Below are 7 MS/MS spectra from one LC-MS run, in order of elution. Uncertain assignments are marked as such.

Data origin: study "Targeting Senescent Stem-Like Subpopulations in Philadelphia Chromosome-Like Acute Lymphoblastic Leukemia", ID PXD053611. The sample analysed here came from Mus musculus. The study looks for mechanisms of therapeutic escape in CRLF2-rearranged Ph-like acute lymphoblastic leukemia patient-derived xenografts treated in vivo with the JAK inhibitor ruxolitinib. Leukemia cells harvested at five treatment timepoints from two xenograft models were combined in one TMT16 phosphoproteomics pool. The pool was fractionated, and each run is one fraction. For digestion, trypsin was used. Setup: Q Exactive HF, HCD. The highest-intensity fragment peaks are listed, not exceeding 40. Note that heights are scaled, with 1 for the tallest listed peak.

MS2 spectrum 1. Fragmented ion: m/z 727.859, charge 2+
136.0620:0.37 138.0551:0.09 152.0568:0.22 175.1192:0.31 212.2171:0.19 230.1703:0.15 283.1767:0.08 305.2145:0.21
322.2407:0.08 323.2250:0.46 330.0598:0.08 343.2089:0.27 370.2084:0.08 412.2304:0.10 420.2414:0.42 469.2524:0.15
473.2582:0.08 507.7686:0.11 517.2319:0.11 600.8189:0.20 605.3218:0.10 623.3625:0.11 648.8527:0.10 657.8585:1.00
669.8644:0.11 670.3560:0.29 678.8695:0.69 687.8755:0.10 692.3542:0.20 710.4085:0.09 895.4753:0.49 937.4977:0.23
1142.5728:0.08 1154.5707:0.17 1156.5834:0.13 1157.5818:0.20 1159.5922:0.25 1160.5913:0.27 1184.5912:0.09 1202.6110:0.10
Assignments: 175.1192 y1 +R; 343.2089 y3 +PA; 420.2414 b1 +[+304.2071]-D; 605.3218 b4 +GGA; 692.3542 b5 +S; 473.2582 b7 2+ +PR; 412.2304 y4-H3PO4; 937.4977 y10-H3PO4; 469.2524 y10-H3PO4 2+; 507.7686 b8-H3PO4 2+; 678.8695 prec-H3PO4 2+; 305.2145 whole tag
Peptide call: [+304.2071]-DGGASPRS[+79.9663]PAR (confident, 99%)
Chemical formula: C50[13C]7H97N18[15N]2O22P
Theoretical neutral mass: 1453.6999 Da
Bonds covered: 6 of 10
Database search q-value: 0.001

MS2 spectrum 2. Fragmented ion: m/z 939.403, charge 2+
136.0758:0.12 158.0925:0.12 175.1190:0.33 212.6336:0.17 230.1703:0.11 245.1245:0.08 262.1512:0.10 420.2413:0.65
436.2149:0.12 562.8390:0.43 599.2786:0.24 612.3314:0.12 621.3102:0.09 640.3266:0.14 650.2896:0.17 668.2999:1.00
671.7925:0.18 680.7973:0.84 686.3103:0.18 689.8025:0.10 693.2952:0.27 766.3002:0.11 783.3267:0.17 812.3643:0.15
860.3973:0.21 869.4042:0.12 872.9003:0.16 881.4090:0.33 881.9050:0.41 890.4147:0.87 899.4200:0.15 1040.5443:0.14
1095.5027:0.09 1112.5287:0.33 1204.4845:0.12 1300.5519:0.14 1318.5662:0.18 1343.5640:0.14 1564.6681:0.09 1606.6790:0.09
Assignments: 175.1190 y1 +R; 262.1512 y2 +S; 436.2149 y4 +SS; 599.2786 y5 +Y; 420.2413 b1 +[+304.2071]-D; 640.3266 b3 +GY; 1112.5287 b8; 158.0925 y1-NH3; 245.1245 y2-NH3; 668.2999 y6-H3PO4; 783.3267 y7-H3PO4; 680.7973 y13-H3PO4 2+; 1095.5027 b8-NH3; 612.3314 a3; 890.4147 prec-H3PO4 2+; 136.0758 Y immonium
Peptide call: [+304.2071]-DGYGGSRDS[+79.9663]YSSSR (confident, 98%)
Chemical formula: C67[13C]7H114N21[15N]2O32P
Theoretical neutral mass: 1876.7913 Da
Bonds covered: 7 of 13
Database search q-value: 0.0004

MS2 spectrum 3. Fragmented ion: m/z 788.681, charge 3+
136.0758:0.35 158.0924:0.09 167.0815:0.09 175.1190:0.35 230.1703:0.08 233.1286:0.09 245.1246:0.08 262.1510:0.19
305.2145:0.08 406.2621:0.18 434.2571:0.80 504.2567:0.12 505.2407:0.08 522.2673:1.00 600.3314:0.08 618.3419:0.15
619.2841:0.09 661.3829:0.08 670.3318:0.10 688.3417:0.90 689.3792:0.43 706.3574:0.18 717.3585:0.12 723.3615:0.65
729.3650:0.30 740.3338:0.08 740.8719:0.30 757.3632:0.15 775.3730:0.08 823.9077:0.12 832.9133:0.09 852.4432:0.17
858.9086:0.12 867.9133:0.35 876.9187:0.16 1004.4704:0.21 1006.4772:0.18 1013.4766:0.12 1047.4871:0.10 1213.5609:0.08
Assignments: 175.1190 y1 +R; 262.1510 y2 +S; 522.2673 y4 +PY; 434.2571 b1 +[+304.2071]-E; 618.3419 b3 +PS; 689.3792 b4 +A; 852.4432 b5 +Y; 706.3574 b10 2+; 158.0924 y1-NH3; 245.1246 y2-NH3; 504.2567 y4-H2O; 505.2407 y4-NH3; 688.3417 y6-H3PO4; 600.3314 b3-H2O; 740.8719 b11-H3PO4 2+; 406.2621 a1; 661.3829 a4; 136.0758 Y immonium; 305.2145 whole tag
Peptide call: [+304.2071]-EPSAYQSSTRS[+79.9663]PS[+79.9663]PYSR (possible, 60%); or [+304.2071]-EPSAYQS[+79.9663]STRSPS[+79.9663]PYSR (unlikely, 10%); or [+304.2071]-EPSAYQSS[+79.9663]TRSPS[+79.9663]PYSR (unlikely, 10%); or [+304.2071]-EPSAYQSST[+79.9663]RSPS[+79.9663]PYSR (unlikely, 5%)

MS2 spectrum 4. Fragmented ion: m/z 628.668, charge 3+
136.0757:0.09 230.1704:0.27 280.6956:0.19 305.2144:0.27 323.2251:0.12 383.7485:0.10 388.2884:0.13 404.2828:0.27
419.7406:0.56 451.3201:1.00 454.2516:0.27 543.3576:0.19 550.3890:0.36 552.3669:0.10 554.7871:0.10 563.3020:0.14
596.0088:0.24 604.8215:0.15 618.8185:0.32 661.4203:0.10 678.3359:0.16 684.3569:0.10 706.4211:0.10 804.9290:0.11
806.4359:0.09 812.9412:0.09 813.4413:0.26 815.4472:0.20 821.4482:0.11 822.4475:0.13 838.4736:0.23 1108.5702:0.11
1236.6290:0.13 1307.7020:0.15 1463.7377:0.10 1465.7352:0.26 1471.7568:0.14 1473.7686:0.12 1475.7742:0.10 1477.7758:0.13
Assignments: 451.3201 y1 +K[+304.2071]; 550.3890 y2 +V; 404.2828 b1 +[+304.2071]-V; 280.6956 b2 2+ +R; 838.4736 b4 +YD; 419.7406 b4 2+; 661.4203 y3-NH3; 543.3576 b2-NH3; 706.4211 b3-NH3; 821.4482 b4-NH3; 454.2516 b5-H3PO4 2+; 1108.5702 b7-H3PO4; 554.7871 b7-H3PO4 2+; 1236.6290 b8-H3PO4; 618.8185 b8-H3PO4 2+; 596.0088 prec-H3PO4 3+; 136.0757 Y immonium; 305.2144 whole tag
Peptide call: [+304.2071]-VRYDS[+79.9663]SNQVK[+304.2071] (probable, 95%); or [+304.2071]-VRYDSS[+79.9663]NQVK[+304.2071] (unlikely, 5%)
Chemical formula: C66[13C]14H133N18[15N]4O27P
Theoretical neutral mass: 1882.9799 Da
Bonds covered: 5 of 9
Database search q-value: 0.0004

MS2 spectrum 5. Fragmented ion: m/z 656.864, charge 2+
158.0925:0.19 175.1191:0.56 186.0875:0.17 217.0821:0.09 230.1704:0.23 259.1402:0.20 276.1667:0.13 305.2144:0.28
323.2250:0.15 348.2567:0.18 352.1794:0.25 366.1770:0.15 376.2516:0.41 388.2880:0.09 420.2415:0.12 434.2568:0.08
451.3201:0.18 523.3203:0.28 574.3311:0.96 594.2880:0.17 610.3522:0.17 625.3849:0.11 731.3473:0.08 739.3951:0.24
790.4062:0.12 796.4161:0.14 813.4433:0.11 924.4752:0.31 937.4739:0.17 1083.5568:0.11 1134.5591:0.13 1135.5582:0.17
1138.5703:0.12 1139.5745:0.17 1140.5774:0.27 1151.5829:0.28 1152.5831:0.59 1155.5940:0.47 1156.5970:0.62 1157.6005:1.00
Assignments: 175.1191 y1 +R; 276.1667 y2 +T; 574.3311 y5 +GQI; 790.4062 y7 +SE; 937.4739 y8 +F; 376.2516 b1 +[+304.2071]-A; 523.3203 b2 +F; 610.3522 b3 +S; 739.3951 b4 +E; 796.4161 b5 +G; 924.4752 b6 +Q; 158.0925 y1-NH3; 259.1402 y2-NH3; 348.2567 a1; 305.2144 whole tag
Peptide call: [+304.2071]-AFSEGQITR (confident, 99%)
Chemical formula: C51[13C]7H94N14[15N]2O18
Theoretical neutral mass: 1311.7108 Da
Bonds covered: 8 of 8
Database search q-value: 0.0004

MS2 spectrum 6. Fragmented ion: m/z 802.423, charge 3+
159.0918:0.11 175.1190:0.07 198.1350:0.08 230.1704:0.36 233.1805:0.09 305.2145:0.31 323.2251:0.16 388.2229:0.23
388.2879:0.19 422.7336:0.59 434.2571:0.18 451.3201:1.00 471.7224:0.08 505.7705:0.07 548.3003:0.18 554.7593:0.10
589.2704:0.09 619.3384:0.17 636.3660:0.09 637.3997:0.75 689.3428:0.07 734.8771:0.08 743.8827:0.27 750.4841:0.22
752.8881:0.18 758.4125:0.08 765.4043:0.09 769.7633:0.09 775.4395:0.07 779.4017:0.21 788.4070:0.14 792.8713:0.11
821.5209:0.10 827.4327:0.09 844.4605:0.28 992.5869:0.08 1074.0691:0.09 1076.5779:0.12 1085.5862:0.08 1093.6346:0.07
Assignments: 451.3201 y1 +K[+304.2071]; 637.3997 y2 +W; 750.4841 y3 +L; 821.5209 y4 +A; 992.5869 y6 +GN; 1093.6346 y7 +T; 434.2571 b1 +[+304.2071]-E; 548.3003 b2 +N; 619.3384 b3 +A; 775.4395 b4 +R; 388.2229 b4 2+; 471.7224 b5 2+ +S[+79.9663]; 792.8713 b12 2+; 758.4125 b4-NH3; 844.4605 b5-H3PO4; 422.7336 b5-H3PO4 2+; 554.7593 b7-H2O 2+; 743.8827 b12-H3PO4 2+; 779.4017 b13-H3PO4 2+; 769.7633 prec-H3PO4 3+; 159.0918 W immonium; 305.2145 whole tag
Peptide call: [+304.2071]-ENARS[+79.9663]PSSVTGNALWK[+304.2071] (confident, 99%)
Chemical formula: C89[13C]14H168N25[15N]4O34P
Theoretical neutral mass: 2404.2397 Da
Bonds covered: 11 of 15

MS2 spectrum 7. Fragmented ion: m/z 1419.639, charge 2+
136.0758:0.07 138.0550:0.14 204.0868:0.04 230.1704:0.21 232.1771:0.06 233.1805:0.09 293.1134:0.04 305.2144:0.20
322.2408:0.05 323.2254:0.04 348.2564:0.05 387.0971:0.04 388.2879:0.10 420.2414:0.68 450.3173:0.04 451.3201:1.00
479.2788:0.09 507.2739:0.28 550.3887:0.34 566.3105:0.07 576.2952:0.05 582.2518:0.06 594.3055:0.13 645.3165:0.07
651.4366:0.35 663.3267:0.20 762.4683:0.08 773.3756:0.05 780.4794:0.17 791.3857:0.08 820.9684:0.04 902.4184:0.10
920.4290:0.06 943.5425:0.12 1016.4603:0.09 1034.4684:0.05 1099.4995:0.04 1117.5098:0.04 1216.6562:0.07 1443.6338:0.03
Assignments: 451.3201 y1 +K[+304.2071]; 550.3887 y2 +V; 651.4366 y3 +T; 780.4794 y4 +E; 943.5425 y5 +Y; 1216.6562 y7 +C[+57.0215]L; 420.2414 b1 +[+304.2071]-D; 507.2739 b2 +S; 594.3055 b3 +S; 762.4683 y4-H2O; 1117.5098 y16-H3PO4 2+; 576.2952 b3-H2O; 663.3267 b4-H3PO4; 791.3857 b5-H3PO4; 920.4290 b6-H3PO4; 1034.4684 b7-H3PO4; 479.2788 a2; 566.3105 a3; 293.1134 int YE; 136.0758 Y immonium; 305.2144 whole tag
Peptide call: [+304.2071]-DSSS[+79.9663]QENM[+15.9949]VEDC[+57.0215]LYETVK[+304.2071] (probable, 95%)
Chemical formula: C102[13C]14H187N24[15N]4O47PS2
Theoretical neutral mass: 2837.2634 Da
Bonds covered: 9 of 17
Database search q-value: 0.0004